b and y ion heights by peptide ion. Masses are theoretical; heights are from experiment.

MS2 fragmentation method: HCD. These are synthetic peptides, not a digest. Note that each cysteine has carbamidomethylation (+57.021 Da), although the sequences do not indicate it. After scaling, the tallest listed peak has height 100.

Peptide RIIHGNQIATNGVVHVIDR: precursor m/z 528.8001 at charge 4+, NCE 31
175.1190	40	y1
260.6714	25	b4 2+
270.1924	5	b2
289.1821	14	b5 2+
290.1459	7	y2
311.5190	1	b8 3+
320.1823	51	y5 2+
335.1980	1	b9 3+
346.2036	45	b6 2+
369.7165	14	y6 2+
383.2765	31	b3
403.2299	37	y3
410.2328	100	b7 2+
419.2507	3	y7 2+
425.9021	7	b12 3+
447.7614	9	y8 2+
466.7749	22	b8 2+
502.2934	76	b9 2+
502.2984	76	y4
504.7829	17	y9 2+
520.3354	24	b4
537.6340	2	b15 3+
552.8173	9	b10 2+
555.3067	20	y10 2+
577.3569	7	b5
590.8253	37	y11 2+
609.8387	6	b11 2+
638.3495	52	b12 2+
639.3573	86	y5
647.3673	9	y12 2+
687.8837	6	b13 2+
691.3998	15	b6
737.4178	2	b14 2+
738.4257	46	y6
819.4584	9	b7
837.4941	3	y7
894.5156	9	y8
932.5425	3	b8
1003.5796	3	b9
1008.5585	6	y9

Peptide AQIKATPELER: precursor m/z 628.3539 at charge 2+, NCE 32
175.1190	13	y1
200.1030	100	b2
304.1616	1	y2
313.1870	13	b3
372.6980	1	y6 2+
417.2456	6	y3
441.2820	2	b4
472.2640	22	y8 2+
512.3191	10	b5
528.8060	18	y9 2+
546.2882	1	y4
592.8353	3	y10 2+
613.3668	6	b6
643.3409	37	y5
744.3887	35	y6
815.4258	87	y7
839.4622	2	b8
943.5208	55	y8
1056.6047	28	y9
1081.5887	1	b10

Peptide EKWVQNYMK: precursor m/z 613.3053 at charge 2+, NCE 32
147.1128	41	y1
258.1448	10	b2
278.1533	27	y2
441.2166	21	y3
444.2242	34	b3
474.7323	1	b7 2+
484.7366	2	y7 2+
543.2925	7	b4
548.7841	20	y8 2+
555.2595	39	y4
671.3511	1	b5
683.3181	57	y5
782.3865	72	y6
785.3940	3	b6
948.4574	3	b7
968.4658	100	y7
1079.4979	1	b8

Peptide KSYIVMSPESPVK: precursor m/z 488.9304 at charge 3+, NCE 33
147.1128	21	y1
216.1343	5	b2
246.1812	4	y2
328.6843	67	y6 2+
343.2340	40	y3
361.6989	1	b6 2+
372.2003	9	y7 2+
379.1976	6	b3
405.2149	1	b7 2+
430.2660	43	y4
492.2816	42	b4
559.3086	20	y5
591.3501	78	b5
610.3050	1	b11 2+
625.3285	1	y11 2+
656.3614	100	y6
722.3906	25	b6
743.3934	52	y7
809.4226	4	b7
874.4339	20	y8
973.5023	1	y9

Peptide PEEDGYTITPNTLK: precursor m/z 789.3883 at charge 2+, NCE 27
147.1128	31	y1
227.1026	100	b2
260.1969	17	y2
356.1452	59	b3
361.2445	11	y3
471.1722	61	b4
528.1936	13	b5
572.3402	85	y5
673.3879	91	y6
691.2570	30	b6
786.4720	50	y7
792.3046	24	b7
887.5197	94	y8
905.3887	14	b8
1006.4364	30	b9
1050.5830	21	y9
1107.6045	41	y10
1222.6313	45	y11
1351.6740	60	y12
1480.7166	18	y13

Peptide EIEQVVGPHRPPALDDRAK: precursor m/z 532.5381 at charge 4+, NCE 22
147.1128	1	y1
243.1339	6	b2
245.1426	10	y4 2+
374.2510	1	y3
458.2530	4	y12 3+
477.2601	60	y13 3+
489.2780	1	y4
491.7694	3	y9 2+
510.2830	61	y14 3+
543.3057	68	y15 3+
585.9919	59	y16 3+
604.3049	1	y5
629.0062	100	y17 3+
637.3342	2	b17 3+
661.0132	1	b18 3+
666.7008	2	y18 3+
670.3595	1	b12 2+
686.8759	3	y12 2+
698.3719	1	b6
715.3866	6	y13 2+
764.9208	4	y14 2+

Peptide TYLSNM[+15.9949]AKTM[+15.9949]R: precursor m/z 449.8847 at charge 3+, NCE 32
175.1190	18	y1
212.1047	3	y3 2+
265.1183	49	b2
311.6707	2	y5 2+
322.1544	6	y2
385.1884	14	y6 2+
423.2020	33	y3
442.2099	29	y7 2+
485.7259	99	y8 2+
542.2679	100	y9 2+
551.2970	22	y4
579.2773	1	b5
587.2676	2	b10 2+
622.3341	27	y5
623.7996	9	y10 2+
769.3695	8	y6
883.4124	5	y7
970.4445	6	y8

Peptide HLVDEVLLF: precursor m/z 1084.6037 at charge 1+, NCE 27
251.1503	24	b2
350.2187	16	b3
465.2456	18	b4
594.2882	41	b5
693.3566	88	b6
806.4407	100	b7
834.4608	1	y7
919.5247	84	b8